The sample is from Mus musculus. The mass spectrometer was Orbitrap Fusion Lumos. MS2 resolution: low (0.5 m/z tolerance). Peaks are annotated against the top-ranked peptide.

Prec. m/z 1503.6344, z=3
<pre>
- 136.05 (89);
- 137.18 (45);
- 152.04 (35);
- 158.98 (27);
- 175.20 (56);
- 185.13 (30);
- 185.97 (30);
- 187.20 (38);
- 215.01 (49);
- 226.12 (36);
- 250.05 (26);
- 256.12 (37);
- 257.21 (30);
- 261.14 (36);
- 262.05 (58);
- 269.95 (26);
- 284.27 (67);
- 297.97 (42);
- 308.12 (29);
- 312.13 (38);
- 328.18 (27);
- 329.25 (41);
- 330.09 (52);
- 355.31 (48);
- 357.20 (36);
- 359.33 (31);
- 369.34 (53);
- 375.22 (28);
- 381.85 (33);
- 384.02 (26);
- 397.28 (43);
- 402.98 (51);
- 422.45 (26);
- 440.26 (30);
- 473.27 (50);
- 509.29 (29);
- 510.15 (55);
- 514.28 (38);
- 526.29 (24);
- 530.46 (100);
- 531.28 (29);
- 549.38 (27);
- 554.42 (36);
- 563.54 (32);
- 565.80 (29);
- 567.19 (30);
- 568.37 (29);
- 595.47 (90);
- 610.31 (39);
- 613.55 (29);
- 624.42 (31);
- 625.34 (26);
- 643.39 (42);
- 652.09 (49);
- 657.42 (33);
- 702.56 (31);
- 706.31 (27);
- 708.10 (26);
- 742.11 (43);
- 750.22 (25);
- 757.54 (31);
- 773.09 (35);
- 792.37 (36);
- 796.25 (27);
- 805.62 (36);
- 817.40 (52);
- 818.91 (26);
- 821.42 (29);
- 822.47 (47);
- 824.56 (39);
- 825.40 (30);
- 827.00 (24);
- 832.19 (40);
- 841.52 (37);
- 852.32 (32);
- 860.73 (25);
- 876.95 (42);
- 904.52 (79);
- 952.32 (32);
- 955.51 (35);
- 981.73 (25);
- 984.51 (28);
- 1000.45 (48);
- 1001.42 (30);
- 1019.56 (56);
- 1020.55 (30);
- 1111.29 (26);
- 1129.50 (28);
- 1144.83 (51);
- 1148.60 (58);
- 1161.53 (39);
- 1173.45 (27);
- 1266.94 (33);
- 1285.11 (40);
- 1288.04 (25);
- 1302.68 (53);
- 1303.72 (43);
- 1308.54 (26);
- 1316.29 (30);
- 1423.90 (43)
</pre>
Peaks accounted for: none made
First choice: unknown
Neutral mass: 4507.881 Da